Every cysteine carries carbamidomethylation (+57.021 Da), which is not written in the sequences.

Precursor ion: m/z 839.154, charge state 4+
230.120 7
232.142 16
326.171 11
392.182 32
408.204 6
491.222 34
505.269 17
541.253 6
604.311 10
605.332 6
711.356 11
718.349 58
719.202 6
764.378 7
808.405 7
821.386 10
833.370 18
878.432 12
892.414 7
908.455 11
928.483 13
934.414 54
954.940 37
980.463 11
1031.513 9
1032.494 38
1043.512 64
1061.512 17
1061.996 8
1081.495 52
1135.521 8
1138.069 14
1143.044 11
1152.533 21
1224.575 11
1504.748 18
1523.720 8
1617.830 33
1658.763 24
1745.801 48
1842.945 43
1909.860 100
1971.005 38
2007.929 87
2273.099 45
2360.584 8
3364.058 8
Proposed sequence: FRGEVEPIDPVAGHIPGAQCAAFTDNLGSDGR - 0.90
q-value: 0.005
Taxon: Pseudomonas aeruginosa
Matched peaks:
230.120 7 unassigned
232.142 16 y2
326.171 11 internal-VEP
392.182 32 unassigned
408.204 6 b7++
491.222 34 y5
505.269 17 unassigned
541.253 6 y10++
604.311 10 y6
605.332 6 unassigned
711.356 11 unassigned
718.349 58 b6
719.202 6 unassigned
764.378 7 unassigned
808.405 7 unassigned
821.386 10 unassigned
833.370 18 y8
878.432 12 unassigned
892.414 7 unassigned
908.455 11 unassigned
928.483 13 b8
934.414 54 y9
954.940 37 unassigned
980.463 11 unassigned
1031.513 9 unassigned
1032.494 38 unassigned
1043.512 64 b9
1061.512 17 unassigned
1061.996 8 unassigned
1081.495 52 y10
1135.521 8 unassigned
1138.069 14 unassigned
1143.044 11 unassigned
1152.533 21 y11
1224.575 11 unassigned
1504.748 18 b14
1523.720 8 unassigned
1617.830 33 b15
1658.763 24 unassigned
1745.801 48 unassigned
1842.945 43 b18
1909.860 100 unassigned
1971.005 38 b19
2007.929 87 unassigned
2273.099 45 b22
2360.584 8 unassigned
3364.058 8 unassigned

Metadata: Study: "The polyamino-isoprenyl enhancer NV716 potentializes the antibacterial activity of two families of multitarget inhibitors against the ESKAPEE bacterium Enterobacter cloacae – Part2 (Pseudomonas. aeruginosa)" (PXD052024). The specimen is from Pseudomonas aeruginosa BWHPSA046. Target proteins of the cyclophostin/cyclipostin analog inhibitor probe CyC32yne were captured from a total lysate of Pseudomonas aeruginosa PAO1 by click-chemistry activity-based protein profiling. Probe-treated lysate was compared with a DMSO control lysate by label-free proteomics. Sample conditions: strain: PAO1; material: total cell lysate; extract: streptavidin enrichment of desthiobiotin-clicked proteins. Proteins were proteolysed with trypsin. MS instrument: Q Exactive Plus. Note that fragments of known charge are reported as if singly charged.